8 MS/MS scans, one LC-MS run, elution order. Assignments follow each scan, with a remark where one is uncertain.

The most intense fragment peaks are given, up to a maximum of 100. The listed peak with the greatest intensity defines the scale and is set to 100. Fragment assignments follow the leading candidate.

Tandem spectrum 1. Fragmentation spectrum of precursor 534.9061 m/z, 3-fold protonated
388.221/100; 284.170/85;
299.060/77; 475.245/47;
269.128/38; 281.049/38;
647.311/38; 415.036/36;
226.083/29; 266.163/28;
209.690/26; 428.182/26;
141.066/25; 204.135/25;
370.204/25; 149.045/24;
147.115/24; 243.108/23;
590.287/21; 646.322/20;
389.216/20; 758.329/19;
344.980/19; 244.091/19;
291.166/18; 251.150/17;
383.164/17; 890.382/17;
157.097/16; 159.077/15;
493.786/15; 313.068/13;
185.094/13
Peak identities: 147.115: y1, 204.135: y2, 291.166: y3, 388.221: y4, 475.245: y5, 590.287: y6, 647.311: y7, 890.382: y9, 159.077: b2, 370.204: y4-H2O, 758.329: y8-NH3, 141.066: b2-H2O, 269.128: b3-H2O, 383.164: b4-H2O, 157.097: int. PS-CO, 185.094: int. PS, 243.108: int. QN, 244.091: int. QD, 428.182: int. PSQD
Rank 1: GTQNPSQDQGN(+0.98)SPSGK
Certainty: 0.95
Theoretical neutral mass: 1601.6918 Da; Cleavages seen: 9 of 15; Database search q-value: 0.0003; Order not fixed by the main ion series: G1-T2, Q3-Q7, D8-Q9

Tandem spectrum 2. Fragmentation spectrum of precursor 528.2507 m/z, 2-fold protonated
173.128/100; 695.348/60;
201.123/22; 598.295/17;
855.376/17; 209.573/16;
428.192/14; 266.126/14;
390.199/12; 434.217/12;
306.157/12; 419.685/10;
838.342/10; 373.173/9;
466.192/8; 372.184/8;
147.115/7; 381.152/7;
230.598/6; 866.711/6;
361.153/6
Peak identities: 147.115: y1, 390.199: y3, 598.295: y5, 695.348: y6, 855.376: y7, 428.192: y7^2, 201.123: b2, 361.153: b3, 372.184: y3-H2O, 373.173: y3-NH3, 838.342: y7-NH3, 419.685: y7-NH3^2, 173.128: a2, 266.126: int. HQ, 306.157: int. PAH, 381.152: int. HQD, 434.217: int. PAHQ
Rank 1: SLC(+57.02)PAHQDK
Certainty: 0.99
Theoretical neutral mass: 1054.4866 Da; Cleavages seen: 5 of 8; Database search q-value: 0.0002; Order not fixed by the main ion series: S1-L2, A5-H6, Q7-D8

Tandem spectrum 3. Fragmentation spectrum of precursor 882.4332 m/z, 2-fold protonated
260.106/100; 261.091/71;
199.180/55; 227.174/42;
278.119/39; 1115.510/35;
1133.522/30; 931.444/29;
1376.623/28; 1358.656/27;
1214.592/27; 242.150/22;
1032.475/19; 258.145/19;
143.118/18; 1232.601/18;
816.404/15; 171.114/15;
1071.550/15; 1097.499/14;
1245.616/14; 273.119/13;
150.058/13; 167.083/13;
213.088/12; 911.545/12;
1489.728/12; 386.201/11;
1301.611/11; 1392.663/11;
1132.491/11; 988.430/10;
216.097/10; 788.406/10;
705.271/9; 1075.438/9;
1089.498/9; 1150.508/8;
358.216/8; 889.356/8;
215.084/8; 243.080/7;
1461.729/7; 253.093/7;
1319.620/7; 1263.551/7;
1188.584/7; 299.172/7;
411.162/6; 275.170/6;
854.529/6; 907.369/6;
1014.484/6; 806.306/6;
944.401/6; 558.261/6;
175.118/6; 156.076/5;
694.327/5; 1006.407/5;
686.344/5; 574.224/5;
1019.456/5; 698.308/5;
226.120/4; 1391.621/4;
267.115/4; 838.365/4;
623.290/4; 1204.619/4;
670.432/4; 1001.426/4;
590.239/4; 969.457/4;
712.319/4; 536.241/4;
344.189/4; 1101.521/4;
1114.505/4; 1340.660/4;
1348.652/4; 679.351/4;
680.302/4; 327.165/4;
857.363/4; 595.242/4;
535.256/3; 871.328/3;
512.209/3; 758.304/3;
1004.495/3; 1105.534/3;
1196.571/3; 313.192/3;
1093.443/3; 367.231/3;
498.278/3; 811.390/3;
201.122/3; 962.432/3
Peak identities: 175.118: y1, 670.432: y6, 911.545: y9, 1071.550: y10, 1245.616: y11, 1392.663: y12, 216.097: b2, 273.119: b3
Rank 1: SQGVFC(+71.04)C(+57.02)GPSPLTAIR
Certainty: 0.40
Lower-ranked matches: anything else (prob. 0.60)

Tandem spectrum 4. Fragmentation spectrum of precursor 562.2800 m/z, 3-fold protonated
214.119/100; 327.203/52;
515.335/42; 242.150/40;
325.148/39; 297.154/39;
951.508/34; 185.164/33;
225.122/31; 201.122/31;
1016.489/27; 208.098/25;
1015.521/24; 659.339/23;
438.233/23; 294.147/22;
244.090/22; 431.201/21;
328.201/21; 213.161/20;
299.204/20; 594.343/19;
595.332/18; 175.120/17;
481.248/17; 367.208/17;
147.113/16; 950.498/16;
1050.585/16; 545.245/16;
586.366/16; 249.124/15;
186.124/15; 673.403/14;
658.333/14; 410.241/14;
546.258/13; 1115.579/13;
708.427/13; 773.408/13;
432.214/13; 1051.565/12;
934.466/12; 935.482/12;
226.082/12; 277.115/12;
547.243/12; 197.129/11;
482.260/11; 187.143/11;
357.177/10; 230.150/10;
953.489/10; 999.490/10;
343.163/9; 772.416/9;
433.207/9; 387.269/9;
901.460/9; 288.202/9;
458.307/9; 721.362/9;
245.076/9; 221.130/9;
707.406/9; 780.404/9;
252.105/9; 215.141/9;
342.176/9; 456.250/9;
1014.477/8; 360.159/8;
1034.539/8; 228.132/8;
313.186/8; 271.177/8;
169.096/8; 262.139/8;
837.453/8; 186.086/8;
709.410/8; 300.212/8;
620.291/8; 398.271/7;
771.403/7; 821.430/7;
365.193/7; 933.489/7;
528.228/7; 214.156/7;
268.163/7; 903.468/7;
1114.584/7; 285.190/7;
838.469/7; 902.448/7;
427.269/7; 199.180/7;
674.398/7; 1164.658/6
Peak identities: 175.120: y1, 288.202: y2, 387.269: y3, 458.307: y4, 515.335: y5, 586.366: y6, 673.403: y7, 277.115: b2, 620.291: b5, 271.177: y2-NH3, 328.201: y7-H2O^2, 360.159: b3-H2O, 249.124: a2
Rank 1: FETIEFDESAGAVLR selected as M+1
Certainty: 0.90
Theoretical neutral mass: 1682.8152 Da; Cleavages seen: 9 of 14; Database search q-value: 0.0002; Order not fixed by the main ion series: F1-E2, T3-E5, F6-E8

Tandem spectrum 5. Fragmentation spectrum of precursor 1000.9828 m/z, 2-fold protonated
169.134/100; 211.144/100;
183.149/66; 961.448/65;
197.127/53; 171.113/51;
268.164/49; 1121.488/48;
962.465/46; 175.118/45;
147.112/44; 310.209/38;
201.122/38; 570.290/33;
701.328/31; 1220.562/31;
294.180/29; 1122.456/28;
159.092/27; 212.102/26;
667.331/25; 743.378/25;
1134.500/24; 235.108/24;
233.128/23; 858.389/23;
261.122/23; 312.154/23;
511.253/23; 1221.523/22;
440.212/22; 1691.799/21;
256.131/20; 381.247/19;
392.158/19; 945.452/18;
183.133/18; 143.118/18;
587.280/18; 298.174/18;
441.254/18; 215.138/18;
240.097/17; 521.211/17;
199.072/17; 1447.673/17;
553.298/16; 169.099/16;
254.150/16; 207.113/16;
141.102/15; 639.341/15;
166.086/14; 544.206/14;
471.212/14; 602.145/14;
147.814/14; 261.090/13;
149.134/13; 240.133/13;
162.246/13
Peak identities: 147.112: y1, 294.180: y2, 441.254: y3, 570.290: y4, 701.328: y5, 961.448: y7, 1121.488: y8, 1220.562: y9, 1447.673: y12, 211.144: b2, 310.209: b3, 381.247: b4, 553.298: b6, 667.331: b8, 183.149: a2, 639.341: a8, 268.164: int. PVA, 440.212: int. PVAGD
Rank 1: LPVAGDGGLVC(+57.02)PYMEFFK selected as M+1
Certainty: 0.99
Theoretical neutral mass: 1998.9583 Da; Cleavages seen: 13 of 17; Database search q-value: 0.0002; Order not fixed by the main ion series: L1-P2, G5-D6, P12-Y13

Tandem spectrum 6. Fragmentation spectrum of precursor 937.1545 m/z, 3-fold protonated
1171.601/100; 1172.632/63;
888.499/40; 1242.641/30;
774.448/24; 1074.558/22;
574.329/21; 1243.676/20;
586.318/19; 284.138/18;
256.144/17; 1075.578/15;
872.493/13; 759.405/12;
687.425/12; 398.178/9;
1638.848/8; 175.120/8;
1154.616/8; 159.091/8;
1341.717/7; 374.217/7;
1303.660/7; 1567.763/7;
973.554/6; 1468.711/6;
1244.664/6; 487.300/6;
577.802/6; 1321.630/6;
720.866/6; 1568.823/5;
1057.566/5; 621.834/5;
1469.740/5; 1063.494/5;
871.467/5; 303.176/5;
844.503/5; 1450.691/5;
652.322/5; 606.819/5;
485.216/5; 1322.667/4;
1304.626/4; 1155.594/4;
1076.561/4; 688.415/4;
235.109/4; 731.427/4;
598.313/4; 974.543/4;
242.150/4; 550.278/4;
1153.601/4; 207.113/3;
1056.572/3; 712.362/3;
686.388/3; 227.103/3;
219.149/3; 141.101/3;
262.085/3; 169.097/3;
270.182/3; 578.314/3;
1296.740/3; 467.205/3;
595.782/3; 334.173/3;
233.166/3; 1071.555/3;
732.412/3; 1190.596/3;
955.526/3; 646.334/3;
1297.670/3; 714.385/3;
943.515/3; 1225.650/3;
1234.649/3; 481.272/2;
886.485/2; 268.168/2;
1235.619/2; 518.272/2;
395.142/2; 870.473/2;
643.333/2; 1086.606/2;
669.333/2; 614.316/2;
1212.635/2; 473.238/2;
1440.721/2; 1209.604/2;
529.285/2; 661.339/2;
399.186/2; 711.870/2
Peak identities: 175.120: y1, 303.176: y2, 374.217: y3, 487.300: y4, 574.329: y5, 687.425: y6, 774.448: y7, 888.499: y8, 1074.558: y9, 1171.601: y10, 586.318: y10^2, 1242.641: y11, 621.834: y11^2, 1341.717: y12, 242.150: b2, 759.405: b7, 872.493: b8, 973.554: b9, 1234.649: b11, 1321.630: b12, 661.339: b12^2, 1468.711: b13, 1567.763: b14, 1638.848: b15, 870.473: y8-H2O, 871.467: y8-NH3, 1153.601: y10-H2O, 1154.616: y10-NH3, 577.802: y10-NH3^2, 1225.650: y11-NH3, 955.526: b9-H2O, 1056.572: b10-H2O, 1057.566: b10-NH3, 529.285: b10-NH3^2, 1303.660: b12-H2O, 1304.626: b12-NH3, 652.322: b12-H2O^2, 1450.691: b13-H2O, 1209.604: b22-H2O^2, 844.503: a8, 1440.721: a13, 141.101: int. AP-CO, 169.097: int. AP, 207.113: int. SF-CO, 235.109: int. SF, 256.144: int. PW-CO, 262.085: int. TC(+57.02), 284.138: int. PW, 485.216: int. PWNS, 159.091: immonium W
Rank 1: LQD(-18.01)GLLHITTC(+57.02)SFVAPWNSLSLAQR
Certainty: 0.80
Lower-ranked matches: anything else (prob. 0.20)

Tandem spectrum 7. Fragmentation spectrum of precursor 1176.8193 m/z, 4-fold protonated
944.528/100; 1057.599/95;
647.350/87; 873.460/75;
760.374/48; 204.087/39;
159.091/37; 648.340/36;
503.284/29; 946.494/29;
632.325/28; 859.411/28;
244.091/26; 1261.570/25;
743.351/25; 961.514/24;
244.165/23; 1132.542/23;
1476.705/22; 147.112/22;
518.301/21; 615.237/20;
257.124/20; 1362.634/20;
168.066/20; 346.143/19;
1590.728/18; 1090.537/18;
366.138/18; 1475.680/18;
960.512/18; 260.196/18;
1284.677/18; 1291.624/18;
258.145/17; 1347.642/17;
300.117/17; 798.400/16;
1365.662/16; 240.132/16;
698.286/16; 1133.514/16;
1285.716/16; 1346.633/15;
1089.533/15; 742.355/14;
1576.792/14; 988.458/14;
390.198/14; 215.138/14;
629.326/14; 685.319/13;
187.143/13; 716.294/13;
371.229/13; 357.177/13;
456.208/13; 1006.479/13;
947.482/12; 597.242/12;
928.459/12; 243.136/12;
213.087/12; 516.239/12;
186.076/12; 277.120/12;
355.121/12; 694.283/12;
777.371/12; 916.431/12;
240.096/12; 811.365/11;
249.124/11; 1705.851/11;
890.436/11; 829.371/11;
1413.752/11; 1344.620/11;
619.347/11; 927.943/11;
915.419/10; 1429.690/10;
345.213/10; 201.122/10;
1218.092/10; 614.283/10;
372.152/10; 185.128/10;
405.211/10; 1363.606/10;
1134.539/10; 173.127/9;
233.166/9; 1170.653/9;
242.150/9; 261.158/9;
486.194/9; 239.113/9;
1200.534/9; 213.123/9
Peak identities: 147.112: y1, 260.196: y2, 503.284: y4, 632.325: y5, 760.374: y6, 873.460: y7, 1057.599: y9, 1170.653: y10, 1413.752: y12, 1576.792: y13, 1705.851: y14, 1218.092: y20^2, 1291.624: y21^2, 258.145: b2, 405.211: b3, 518.301: b4, 647.350: b5, 859.411: b7, 1132.542: b9, 1261.570: b10, 1362.634: b11, 1475.680: b12, 1590.728: b13, 371.229: y3-H2O, 243.136: y4-H2O^2, 743.351: y6-NH3, 240.132: b2-H2O, 629.326: b5-H2O, 928.459: b8-H2O, 1344.620: b11-H2O, 915.419: b15-NH3^2, 619.347: a5, 185.128: int. IA, 187.143: int. TL-CO, 213.087: int. PD, 215.138: int. TL, 233.166: int. FL-CO, 242.150: int. LQ, 244.091: int. DQ, 249.124: int. FT, 257.124: int. QQ, 261.158: int. FL, 300.117: int. PDS, 357.177: int. LDQ, 372.152: int. DQQ, 390.198: int. EFL, 486.194: int. PDSW, 615.237: int. PDSWE, 159.091: immonium W
Rank 1: KEFLEPDSWETLDQQQFFTEEELKEYENIIALQENELK selected as M+1
Certainty: 0.55
Lower-ranked matches: KEFLEPDSWETLDQQQ(+0.98)FFTEEELKEYENIIALQENELK (prob. 0.30); KEFLEPDSWETLDQQ(+0.98)QFFTEEELKEYENIIALQENELK (prob. 0.05); KEFLEPDSWETLDQ(+0.98)QQFFTEEELKEYENIIALQENELK (prob. 0.05)
Deamidation and a 13C precursor both add about 1 Da.

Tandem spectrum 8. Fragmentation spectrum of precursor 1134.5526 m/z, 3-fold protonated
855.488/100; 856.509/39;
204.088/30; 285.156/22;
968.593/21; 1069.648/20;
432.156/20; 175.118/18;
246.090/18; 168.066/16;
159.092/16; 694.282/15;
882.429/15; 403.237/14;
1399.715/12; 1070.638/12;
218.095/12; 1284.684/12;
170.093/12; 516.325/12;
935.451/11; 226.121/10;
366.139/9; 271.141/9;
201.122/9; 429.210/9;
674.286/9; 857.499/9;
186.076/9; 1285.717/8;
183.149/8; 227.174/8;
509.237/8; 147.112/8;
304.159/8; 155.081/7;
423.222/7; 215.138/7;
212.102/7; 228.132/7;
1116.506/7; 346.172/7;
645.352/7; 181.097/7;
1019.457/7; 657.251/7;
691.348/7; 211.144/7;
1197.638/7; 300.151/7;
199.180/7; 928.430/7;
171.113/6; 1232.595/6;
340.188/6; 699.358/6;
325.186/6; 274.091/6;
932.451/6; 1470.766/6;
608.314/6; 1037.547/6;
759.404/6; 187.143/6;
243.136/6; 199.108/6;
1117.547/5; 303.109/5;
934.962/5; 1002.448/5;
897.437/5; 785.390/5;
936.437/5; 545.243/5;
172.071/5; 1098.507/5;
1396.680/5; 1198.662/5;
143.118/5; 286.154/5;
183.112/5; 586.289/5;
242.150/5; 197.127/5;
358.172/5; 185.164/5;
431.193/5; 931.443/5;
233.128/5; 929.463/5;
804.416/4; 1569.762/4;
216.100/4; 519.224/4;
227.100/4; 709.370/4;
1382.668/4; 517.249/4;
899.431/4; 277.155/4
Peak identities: 175.118: y1, 304.159: y2, 403.237: y3, 645.352: y5, 855.488: y7, 968.593: y8, 1198.662: y10, 1285.717: y11, 246.090: b2, 303.109: b3, 432.156: b4, 545.243: b5, 674.286: b6, 1019.457: b9, 286.154: y2-H2O, 1569.762: y28-H2O^2, 657.251: b6-NH3, 218.095: a2, 340.188: int. IEP, 431.193: int. MGEI, 509.237: int. PTFY
Rank 1: NMGEIEPTFYVTLYGTNADSQ(+0.98)TLPLEIVER
Certainty: 0.55
Lower-ranked matches: NMGEIEPTFYVTLYGTN(+0.98)ADSQTLPLEIVER (prob. 0.25); NMGEIEPTFYVTLYGTNADSQTLPLEIVER selected as M+1 (prob. 0.05); anything else (prob. 0.15)

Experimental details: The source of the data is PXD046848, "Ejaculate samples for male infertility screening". The sample was prepared from Homo sapiens. Sample conditions: material: seminal plasma; clinical group: healthy normozoospermic fertile. Proteins were digested with trypsin. The measurements were made on Q Exactive HF.